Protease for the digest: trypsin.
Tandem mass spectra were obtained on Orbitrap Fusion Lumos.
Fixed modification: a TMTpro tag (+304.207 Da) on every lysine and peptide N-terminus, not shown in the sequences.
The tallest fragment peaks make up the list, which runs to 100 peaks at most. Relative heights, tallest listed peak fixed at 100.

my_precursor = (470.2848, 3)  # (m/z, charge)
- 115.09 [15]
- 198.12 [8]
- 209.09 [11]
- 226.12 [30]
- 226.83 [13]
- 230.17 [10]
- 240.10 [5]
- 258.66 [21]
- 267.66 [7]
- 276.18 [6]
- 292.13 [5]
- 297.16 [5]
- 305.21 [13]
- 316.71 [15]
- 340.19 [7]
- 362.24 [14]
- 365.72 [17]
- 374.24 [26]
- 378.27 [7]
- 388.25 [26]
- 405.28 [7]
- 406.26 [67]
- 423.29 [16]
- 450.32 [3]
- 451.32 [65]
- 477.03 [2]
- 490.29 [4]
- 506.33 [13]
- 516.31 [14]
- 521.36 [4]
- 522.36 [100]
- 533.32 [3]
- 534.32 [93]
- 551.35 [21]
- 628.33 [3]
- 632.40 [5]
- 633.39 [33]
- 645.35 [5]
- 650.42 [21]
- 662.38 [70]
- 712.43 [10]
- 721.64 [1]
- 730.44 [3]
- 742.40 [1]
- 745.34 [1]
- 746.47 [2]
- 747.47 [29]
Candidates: {"TQQPQAK": "high"}
Matched intensity: 73%
Cleavages seen: 6 of 6
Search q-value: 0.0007
Observed mass: 1407.833 Da
Fragment assignments: [(522.36, "y2"), (534.32, "b2"), (662.38, "b3"), (406.26, "b1"), (451.32, "y1"), (633.39, "y3-NH3"), (226.12, "internal-QP"), (747.47, "y4"), (374.24, "y4²⁺"), (650.42, "y3"), (365.72, "y4-NH3²⁺"), (516.31, "b2-H2O"), (506.33, "a2"), (305.21, "whole tag"), (198.12, "internal-QP-CO"), (378.27, "a1"), (632.40, "y3-H2O"), (645.35, "b3-NH3"), (297.16, "internal-PQA"), (730.44, "y4-NH3"), (742.40, "b4-NH3")]